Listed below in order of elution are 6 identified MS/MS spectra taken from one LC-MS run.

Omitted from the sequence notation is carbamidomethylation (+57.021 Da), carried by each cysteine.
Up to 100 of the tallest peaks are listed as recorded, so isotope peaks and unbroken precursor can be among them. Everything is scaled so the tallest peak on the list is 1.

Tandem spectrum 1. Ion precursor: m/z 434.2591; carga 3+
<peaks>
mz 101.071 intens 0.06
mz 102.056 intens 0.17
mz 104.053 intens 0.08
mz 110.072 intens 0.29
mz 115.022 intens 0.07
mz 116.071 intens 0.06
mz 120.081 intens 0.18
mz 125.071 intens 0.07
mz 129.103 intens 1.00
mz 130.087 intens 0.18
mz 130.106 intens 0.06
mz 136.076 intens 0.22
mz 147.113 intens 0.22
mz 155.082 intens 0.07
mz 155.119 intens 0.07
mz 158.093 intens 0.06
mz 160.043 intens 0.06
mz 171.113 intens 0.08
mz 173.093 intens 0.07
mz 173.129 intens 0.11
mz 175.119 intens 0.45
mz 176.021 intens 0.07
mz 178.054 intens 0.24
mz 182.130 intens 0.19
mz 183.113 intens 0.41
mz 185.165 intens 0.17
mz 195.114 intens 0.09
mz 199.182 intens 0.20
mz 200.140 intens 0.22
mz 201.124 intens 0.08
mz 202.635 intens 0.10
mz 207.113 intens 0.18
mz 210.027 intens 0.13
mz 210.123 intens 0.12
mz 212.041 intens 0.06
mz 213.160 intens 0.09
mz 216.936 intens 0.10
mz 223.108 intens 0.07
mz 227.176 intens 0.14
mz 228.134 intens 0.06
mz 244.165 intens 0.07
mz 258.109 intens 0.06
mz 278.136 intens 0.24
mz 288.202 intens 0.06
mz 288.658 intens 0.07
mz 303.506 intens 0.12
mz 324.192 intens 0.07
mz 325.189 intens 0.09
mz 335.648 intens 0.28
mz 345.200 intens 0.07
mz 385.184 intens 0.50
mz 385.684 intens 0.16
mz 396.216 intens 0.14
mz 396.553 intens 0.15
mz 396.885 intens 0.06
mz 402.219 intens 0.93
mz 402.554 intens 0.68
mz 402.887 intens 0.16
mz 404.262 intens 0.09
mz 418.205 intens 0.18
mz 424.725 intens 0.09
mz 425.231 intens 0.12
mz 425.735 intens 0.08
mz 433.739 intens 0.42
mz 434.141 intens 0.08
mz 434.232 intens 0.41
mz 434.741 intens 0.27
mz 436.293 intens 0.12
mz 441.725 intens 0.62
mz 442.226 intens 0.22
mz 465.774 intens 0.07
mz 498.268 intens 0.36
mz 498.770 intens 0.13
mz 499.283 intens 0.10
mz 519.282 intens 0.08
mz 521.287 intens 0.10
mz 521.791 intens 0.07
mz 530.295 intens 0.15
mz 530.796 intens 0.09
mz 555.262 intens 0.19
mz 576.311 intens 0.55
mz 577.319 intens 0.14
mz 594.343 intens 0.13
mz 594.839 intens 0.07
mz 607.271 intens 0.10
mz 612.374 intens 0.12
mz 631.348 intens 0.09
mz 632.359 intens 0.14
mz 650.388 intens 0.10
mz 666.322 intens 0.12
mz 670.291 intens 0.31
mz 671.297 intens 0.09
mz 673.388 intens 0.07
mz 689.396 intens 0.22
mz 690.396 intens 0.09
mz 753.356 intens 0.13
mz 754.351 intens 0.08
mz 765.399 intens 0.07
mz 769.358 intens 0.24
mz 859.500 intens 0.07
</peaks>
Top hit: LKEAGLLGDTKR
Confidence: 99%
Error: +3.4 ppm | Matched intensity: 17% | Observed mass: 1299.755 Da | Order not shown by the fragments: G8-D9, T10-K11
Fragment assignments: 576.31 [y5], 175.12 [y1], 689.40 [y6], 102.06 [immonium E], 530.30 [y10(2+)], 577.32 [y5 M+1], 594.34 [y11(2+)], 612.37 [b6], 521.29 [y10-H2O(2+)], 202.64 [y3(2+)], 499.28 [b5], 404.26 [y3], 530.80 [y10(2+) M+1], 690.40 [y6 M+1], 521.79 [y10-H2O(2+) M+1], 594.84 [y11(2+) M+1], 288.66 [y5(2+)], 859.50 [y8], 345.20 [y6(2+)], 465.77 [y9(2+)], 158.09 [y1-NH3]

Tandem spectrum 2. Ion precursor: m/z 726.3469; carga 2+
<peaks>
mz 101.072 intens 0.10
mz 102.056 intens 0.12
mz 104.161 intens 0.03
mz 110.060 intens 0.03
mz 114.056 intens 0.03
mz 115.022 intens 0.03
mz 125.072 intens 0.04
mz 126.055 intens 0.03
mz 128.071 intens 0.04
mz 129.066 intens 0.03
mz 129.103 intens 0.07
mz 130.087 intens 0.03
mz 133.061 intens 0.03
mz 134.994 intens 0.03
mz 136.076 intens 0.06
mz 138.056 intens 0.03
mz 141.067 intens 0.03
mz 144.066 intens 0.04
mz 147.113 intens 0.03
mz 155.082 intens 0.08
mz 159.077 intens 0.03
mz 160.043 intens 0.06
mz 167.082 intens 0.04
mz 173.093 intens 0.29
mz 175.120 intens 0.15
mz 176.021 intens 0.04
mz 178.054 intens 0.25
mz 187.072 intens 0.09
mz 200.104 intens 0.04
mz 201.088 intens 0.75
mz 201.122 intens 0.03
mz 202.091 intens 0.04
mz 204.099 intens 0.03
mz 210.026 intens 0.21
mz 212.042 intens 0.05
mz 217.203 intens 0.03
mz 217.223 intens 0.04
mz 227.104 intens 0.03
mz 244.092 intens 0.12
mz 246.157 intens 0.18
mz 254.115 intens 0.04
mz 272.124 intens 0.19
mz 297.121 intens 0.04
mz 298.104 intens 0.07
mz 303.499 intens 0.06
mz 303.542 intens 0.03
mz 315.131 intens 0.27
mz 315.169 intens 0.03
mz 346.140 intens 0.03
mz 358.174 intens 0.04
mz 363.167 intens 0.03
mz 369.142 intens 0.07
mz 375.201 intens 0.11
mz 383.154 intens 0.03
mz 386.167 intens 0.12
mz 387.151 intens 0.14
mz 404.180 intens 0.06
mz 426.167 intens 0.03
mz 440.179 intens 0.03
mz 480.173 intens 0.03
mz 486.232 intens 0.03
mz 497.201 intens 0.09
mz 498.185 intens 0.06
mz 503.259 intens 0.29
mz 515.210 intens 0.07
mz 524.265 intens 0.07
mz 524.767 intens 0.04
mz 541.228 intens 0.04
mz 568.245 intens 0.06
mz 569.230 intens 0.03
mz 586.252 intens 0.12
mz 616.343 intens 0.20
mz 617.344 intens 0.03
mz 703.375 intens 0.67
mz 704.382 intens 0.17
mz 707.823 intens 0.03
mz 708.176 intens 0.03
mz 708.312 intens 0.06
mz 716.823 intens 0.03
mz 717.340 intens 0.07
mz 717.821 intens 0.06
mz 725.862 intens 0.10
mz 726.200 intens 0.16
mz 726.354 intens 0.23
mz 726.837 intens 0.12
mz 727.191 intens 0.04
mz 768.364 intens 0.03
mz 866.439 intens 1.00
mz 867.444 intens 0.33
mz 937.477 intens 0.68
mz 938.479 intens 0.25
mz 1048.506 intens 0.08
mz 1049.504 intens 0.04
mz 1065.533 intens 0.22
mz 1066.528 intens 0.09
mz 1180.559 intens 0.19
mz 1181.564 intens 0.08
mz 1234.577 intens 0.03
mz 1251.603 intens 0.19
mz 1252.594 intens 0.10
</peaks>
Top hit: AEADQAYSIQEAR
Confidence: 99%
Error: +7.2 ppm | Matched intensity: 73% | Observed mass: 1450.679 Da | Order not shown by the fragments: A1-E2
Fragment assignments: 866.44 [y7], 201.09 [b2], 937.48 [y8], 703.38 [y6], 867.44 [y7 M+1], 503.26 [y4], 173.09 [a2], 315.13 [int ADQ], 938.48 [y8 M+1], 1065.53 [y9], 616.34 [y5], 1251.60 [y11], 1180.56 [y10], 272.12 [b3], 246.16 [y2], 704.38 [y6 M+1], 175.12 [y1], 387.15 [b4], 244.09 [int DQ], 102.06 [immonium E], 586.25 [b6], 386.17 [int ADQA], 375.20 [y3], 101.07 [immonium Q], 1066.53 [y9 M+1], 187.07 [int AD], 497.20 [b5-H2O], 1181.56 [y10 M+1], 1048.51 [y9-NH3], 515.21 [b5], 717.34 [precursor-H2O(2+)], 524.27 [y9-H2O(2+)], 369.14 [b4-H2O], 136.08 [immonium Y], 498.19 [b5-NH3], 200.10 [int QA], 524.77 [y9-H2O(2+) M+1], 358.17 [y3-NH3], 254.12 [b3-H2O], 1049.50 [y9-NH3 M+1], 202.09 [b2 M+1], 363.17 [int QAY], 159.08 [int AD-CO], 617.34 [y5 M+1], 1234.58 [y11-NH3], 486.23 [y4-NH3]

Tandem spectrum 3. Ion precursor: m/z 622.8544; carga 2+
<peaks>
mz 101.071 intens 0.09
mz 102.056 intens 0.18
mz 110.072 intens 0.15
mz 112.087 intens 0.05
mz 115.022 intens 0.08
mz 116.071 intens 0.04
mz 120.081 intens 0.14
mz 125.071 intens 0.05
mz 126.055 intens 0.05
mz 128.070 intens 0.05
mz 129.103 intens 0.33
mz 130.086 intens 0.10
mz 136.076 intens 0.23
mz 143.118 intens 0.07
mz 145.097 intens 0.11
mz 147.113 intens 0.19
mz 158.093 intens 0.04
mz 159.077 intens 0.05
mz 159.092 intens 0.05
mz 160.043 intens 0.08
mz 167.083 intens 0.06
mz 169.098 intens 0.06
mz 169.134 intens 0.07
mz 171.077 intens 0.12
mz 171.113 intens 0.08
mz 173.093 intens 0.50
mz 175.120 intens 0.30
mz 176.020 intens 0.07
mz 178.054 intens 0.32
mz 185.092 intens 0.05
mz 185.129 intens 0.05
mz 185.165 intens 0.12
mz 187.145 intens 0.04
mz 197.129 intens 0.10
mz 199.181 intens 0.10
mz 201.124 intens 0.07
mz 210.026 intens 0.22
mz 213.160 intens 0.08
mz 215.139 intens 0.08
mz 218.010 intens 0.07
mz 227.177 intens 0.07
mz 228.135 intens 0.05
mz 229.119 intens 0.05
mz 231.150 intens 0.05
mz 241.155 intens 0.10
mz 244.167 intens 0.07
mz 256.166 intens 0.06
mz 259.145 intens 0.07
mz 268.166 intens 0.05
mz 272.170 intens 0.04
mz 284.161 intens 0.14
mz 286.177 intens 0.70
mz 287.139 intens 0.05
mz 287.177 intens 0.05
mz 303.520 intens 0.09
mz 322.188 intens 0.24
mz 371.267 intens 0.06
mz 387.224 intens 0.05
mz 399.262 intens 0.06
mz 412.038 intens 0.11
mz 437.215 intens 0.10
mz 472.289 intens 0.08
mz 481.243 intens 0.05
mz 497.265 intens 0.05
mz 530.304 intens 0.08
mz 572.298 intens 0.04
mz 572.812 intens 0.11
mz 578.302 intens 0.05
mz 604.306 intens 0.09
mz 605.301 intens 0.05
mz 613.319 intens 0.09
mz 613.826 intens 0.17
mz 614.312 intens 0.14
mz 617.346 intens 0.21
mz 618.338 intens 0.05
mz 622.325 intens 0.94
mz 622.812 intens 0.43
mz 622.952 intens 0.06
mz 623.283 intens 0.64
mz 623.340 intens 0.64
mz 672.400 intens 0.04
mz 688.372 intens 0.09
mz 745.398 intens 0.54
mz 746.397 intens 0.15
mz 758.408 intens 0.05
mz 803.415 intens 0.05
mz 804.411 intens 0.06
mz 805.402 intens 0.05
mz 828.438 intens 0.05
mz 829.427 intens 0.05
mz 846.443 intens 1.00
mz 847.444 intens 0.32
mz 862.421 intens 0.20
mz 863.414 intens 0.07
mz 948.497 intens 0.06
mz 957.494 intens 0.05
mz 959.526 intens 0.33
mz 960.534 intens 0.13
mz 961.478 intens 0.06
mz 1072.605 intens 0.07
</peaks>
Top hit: TALITGASGQLGR
Confidence: 99%
Error: +4.7 ppm | Matched intensity: 35% | Observed mass: 1243.694 Da | Order not shown by the fragments: T1-A2, G9-G12
Fragment assignments: 846.44 [y9], 286.18 [b3], 745.40 [y8], 173.09 [b2], 959.53 [y10], 847.44 [y9 M+1], 175.12 [y1], 617.35 [y6], 746.40 [y8 M+1], 960.53 [y10 M+1], 145.10 [a2], 688.37 [y7], 101.07 [immonium Q], 530.30 [y5], 1072.61 [y11], 371.27 [a4], 399.26 [b4], 268.17 [b3-H2O], 287.18 [b3 M+1], 828.44 [y9-H2O], 112.09 [immonium R-NH3], 829.43 [y9-NH3], 158.09 [y1-NH3]

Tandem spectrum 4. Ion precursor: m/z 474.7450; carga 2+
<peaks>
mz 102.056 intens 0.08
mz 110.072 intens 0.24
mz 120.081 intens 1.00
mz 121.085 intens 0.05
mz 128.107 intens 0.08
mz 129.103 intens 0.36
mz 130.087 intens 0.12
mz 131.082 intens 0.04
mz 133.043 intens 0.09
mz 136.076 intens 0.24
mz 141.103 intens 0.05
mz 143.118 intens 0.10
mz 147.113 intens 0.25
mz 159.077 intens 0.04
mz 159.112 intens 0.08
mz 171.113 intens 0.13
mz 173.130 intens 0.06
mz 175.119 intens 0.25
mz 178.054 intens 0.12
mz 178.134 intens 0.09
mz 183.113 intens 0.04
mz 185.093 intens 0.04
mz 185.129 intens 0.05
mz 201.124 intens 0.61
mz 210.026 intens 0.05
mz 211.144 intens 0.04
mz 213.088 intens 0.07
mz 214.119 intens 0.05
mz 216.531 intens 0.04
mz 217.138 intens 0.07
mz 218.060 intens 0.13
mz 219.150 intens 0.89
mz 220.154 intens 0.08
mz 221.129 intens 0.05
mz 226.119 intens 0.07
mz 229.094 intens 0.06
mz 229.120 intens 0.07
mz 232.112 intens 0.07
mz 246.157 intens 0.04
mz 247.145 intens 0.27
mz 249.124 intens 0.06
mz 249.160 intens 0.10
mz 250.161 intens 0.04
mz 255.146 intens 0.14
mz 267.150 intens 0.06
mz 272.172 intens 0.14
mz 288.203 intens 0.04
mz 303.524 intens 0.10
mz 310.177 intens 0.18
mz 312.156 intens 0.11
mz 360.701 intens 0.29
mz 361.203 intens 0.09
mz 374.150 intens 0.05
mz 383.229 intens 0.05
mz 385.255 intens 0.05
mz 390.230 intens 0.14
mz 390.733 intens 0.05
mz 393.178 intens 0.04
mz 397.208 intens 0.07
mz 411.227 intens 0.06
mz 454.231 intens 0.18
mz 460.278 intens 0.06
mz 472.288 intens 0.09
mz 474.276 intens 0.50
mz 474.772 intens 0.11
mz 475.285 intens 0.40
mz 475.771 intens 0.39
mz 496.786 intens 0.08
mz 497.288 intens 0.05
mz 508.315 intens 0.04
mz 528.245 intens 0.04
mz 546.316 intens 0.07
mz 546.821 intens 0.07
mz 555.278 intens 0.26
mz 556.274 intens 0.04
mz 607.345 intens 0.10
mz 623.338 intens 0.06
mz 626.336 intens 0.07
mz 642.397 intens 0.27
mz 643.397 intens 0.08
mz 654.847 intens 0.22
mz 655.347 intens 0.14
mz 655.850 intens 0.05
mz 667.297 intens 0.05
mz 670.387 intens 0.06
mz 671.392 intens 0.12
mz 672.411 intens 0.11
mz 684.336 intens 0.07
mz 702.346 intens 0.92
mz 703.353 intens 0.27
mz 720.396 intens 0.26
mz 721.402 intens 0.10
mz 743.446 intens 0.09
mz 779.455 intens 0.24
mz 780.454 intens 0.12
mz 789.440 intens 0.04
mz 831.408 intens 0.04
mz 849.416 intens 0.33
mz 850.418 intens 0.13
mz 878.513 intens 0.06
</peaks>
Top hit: VFFTGSYK
Confidence: 99%
Error: +0.2 ppm | Matched intensity: 40% | Observed mass: 947.475 Da | Order not shown by the fragments: none
Fragment assignments: 120.08 [immonium F], 702.35 [y6], 219.15 [a2], 129.10 [y1-H2O], 849.42 [y7], 703.35 [y6 M+1], 247.15 [b2], 555.28 [y5], 147.11 [y1], 136.08 [immonium Y], 454.23 [y4], 310.18 [y2], 850.42 [y7 M+1], 130.09 [y1-NH3], 220.15 [a2 M+1], 684.34 [y6-H2O], 397.21 [y3], 121.09 [immonium F M+1], 831.41 [y7-H2O], 393.18 [int FTGS]

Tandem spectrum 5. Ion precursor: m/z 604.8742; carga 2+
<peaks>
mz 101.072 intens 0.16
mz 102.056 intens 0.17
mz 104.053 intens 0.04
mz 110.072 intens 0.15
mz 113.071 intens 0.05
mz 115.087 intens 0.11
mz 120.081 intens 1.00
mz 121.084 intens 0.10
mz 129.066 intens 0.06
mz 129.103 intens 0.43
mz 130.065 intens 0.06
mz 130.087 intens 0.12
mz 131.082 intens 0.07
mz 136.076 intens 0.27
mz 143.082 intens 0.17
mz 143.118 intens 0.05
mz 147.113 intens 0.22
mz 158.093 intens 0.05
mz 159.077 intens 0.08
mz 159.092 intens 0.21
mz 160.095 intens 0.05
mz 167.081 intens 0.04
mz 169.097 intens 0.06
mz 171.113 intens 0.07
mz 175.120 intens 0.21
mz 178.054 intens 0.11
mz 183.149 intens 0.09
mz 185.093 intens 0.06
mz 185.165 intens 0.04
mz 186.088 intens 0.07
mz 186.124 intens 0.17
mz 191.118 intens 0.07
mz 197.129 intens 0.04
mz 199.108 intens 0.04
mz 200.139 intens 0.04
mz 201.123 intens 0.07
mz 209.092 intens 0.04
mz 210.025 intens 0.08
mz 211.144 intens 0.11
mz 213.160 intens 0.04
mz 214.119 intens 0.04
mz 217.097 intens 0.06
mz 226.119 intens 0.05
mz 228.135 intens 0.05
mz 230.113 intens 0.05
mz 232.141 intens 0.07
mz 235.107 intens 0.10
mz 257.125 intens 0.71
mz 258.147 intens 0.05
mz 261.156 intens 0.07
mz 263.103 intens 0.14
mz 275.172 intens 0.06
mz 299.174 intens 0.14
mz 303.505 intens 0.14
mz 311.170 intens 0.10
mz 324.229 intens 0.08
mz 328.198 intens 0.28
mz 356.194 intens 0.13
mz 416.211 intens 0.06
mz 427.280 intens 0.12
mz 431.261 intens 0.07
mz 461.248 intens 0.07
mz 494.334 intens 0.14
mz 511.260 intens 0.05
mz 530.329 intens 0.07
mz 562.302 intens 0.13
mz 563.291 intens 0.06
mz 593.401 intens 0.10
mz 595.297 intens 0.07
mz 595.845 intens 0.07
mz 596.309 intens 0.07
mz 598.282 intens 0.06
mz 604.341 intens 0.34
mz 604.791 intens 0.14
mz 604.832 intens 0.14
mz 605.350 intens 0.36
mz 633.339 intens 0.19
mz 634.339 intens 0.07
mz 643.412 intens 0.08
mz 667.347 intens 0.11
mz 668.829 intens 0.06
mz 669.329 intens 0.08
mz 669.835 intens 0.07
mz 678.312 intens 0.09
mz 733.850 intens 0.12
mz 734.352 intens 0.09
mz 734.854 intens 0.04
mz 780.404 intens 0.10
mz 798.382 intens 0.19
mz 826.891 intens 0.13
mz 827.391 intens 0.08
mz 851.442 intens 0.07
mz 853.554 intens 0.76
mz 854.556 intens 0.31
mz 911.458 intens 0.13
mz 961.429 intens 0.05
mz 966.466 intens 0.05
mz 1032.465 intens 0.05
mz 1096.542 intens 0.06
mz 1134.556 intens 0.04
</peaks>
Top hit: AANVPIIVAVNK
Confidence: 99%
Error: +4.1 ppm | Matched intensity: 33% | Observed mass: 1207.734 Da | Order not shown by the fragments: P5-I6, A9-V10
Fragment assignments: 853.55 [y8], 257.13 [b3], 129.10 [y1-H2O], 854.56 [y8 M+1], 328.20 [a4], 147.11 [y1], 143.08 [b2], 494.33 [int PIIVA], 356.19 [b4], 427.28 [y8(2+)], 130.09 [y1-NH3], 115.09 [a2], 593.40 [int PIIVAV], 311.17 [int NVP], 643.41 [y6], 324.23 [int PII], 261.16 [y2], 431.26 [y4], 530.33 [y5]

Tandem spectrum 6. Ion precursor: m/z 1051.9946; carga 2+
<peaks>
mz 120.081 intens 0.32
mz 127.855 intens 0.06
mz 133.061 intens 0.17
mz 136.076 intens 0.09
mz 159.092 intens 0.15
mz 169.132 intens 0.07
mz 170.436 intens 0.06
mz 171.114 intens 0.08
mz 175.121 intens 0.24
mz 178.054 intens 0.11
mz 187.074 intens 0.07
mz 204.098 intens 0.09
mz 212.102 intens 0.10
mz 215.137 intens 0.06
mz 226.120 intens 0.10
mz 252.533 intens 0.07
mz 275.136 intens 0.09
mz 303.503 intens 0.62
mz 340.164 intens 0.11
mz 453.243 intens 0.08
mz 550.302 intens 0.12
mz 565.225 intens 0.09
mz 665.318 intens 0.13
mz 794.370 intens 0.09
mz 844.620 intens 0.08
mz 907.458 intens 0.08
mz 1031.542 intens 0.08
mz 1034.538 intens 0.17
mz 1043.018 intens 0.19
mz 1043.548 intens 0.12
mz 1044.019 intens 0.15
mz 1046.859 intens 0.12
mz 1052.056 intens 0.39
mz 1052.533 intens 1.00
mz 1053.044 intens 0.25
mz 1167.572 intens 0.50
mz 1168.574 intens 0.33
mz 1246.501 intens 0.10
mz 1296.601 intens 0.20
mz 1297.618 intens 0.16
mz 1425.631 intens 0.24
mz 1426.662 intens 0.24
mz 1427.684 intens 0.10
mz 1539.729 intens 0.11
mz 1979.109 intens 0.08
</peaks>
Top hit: VAFSCIEEPYLEDLFDR
Confidence: 99%
Error: +3.8 ppm | Matched intensity: 31% | Observed mass: 2101.975 Da | Order not shown by the fragments: V1-A2, F3-I6, P9-Y10, L14-D16
Fragment assignments: 1167.57 [y9], 1168.57 [y9 M+1], 120.08 [immonium F], 175.12 [y1], 1425.63 [y11], 1296.60 [y10], 665.32 [y5], 550.30 [y4], 136.08 [immonium Y], 794.37 [y6], 171.11 [b2], 907.46 [y7]

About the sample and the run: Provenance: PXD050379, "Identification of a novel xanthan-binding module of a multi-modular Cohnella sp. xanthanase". This one is from Cohnella sp. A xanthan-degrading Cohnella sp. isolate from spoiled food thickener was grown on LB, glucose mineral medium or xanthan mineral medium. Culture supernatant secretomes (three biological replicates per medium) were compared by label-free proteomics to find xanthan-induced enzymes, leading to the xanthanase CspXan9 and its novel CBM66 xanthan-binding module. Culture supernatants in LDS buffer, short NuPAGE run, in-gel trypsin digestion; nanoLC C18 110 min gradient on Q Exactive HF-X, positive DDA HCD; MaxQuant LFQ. Conditions of this sample: strain: 56 VKM B-36720; genome: JAZDQE000000000; material: culture supernatant (secretome); extract: in-gel tryptic digest. For digestion, trypsin was used. Ion dissociation was performed by HCD.